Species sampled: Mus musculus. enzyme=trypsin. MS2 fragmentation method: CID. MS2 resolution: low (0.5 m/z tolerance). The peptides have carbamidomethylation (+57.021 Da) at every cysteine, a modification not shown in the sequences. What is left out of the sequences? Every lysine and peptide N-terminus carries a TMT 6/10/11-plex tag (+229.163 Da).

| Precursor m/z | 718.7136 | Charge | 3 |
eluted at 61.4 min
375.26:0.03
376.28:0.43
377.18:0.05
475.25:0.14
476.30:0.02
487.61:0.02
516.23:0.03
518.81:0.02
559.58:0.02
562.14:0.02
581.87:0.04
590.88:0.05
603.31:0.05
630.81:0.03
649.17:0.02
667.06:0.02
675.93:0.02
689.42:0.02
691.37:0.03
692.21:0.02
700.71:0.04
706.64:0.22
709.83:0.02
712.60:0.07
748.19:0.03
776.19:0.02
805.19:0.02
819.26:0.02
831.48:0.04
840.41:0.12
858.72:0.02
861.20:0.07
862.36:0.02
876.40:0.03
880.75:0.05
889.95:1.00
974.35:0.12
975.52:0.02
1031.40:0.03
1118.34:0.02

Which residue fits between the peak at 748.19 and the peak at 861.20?
A gap of 113.01 fits leucine or isoleucine (L/I), residue mass 113.08.

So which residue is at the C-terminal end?
Lysine, K.

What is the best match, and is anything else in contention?
QENFILGSCGTDQVK [99%]

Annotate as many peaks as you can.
{"y1": 376.28, "y1 13C": 377.18, "y2": 475.25, "y2 13C": 476.30, "b7(2+)": 516.23, "y8(2+)": 562.14, "y9(2+)": 590.88, "y3": 603.31, "b9-18(2+)": 630.81, "precursor-18(3+)": 712.60, "b4": 748.19, "y5": 819.26, "b13(2+)": 840.41, "b5": 861.20, "b5 13C": 862.36, "y6": 876.40, "b14-18(2+)": 880.75, "b14(2+)": 889.95, "b6": 974.35, "b6 13C": 975.52, "b7": 1031.40, "b8": 1118.34}

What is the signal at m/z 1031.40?
Identity of m/z 1031.40: b7 - the first 7 residues (QENFILG), charge 1+.